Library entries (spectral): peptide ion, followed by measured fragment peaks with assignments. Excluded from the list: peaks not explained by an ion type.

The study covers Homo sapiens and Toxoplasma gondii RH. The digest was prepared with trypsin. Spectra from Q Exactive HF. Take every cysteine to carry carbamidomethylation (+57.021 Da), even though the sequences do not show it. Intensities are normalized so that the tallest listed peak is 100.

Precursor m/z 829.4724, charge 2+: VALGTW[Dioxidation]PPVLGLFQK
171.113 2 b2
294.182 1 internal PPV
359.135 2 internal GTW[Dioxidation]-H2O
377.146 1 internal GTW[Dioxidation]
407.265 2 internal PPVL
422.242 3 y3
464.286 1 internal PPVLG
490.234 2 internal LGTW[Dioxidation]
499.805 4 y9++
535.323 1 y4
577.373 5 internal PPVLGL
592.347 9 y5
642.327 1 b6-H2O
705.430 11 y6
804.503 3 y7
901.552 20 y8
998.605 100 y9
1199.649 10 y10-NH3
1216.670 7 y10
1317.734 4 y11
1374.750 11 y12
Assignment confidence: 90%

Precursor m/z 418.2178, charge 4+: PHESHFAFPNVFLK
110.072 2 imm. H
120.081 25 imm. F
129.103 5 y1-H2O
130.087 5 y1-NH3
147.113 11 y1
184.108 1 internal PN-CO
212.104 4 internal PN
219.149 1 internal VF-CO
233.165 7 internal FL-CO
235.117 4 b2
242.186 3 y2-H2O
245.131 2 internal FP
247.146 1 internal VF
260.197 15 y2
261.159 5 internal FL
294.630 10 b5++
368.164 51 b6++
403.683 100 b7++
407.266 19 y3
443.206 4 internal SHFA
477.217 47 b8++
506.336 7 y4
560.256 6 a5
570.242 7 b5-H2O
588.254 57 b5
735.318 10 b6
778.367 10 a7
806.361 51 b7
953.426 41 b8
Assignment confidence: 99%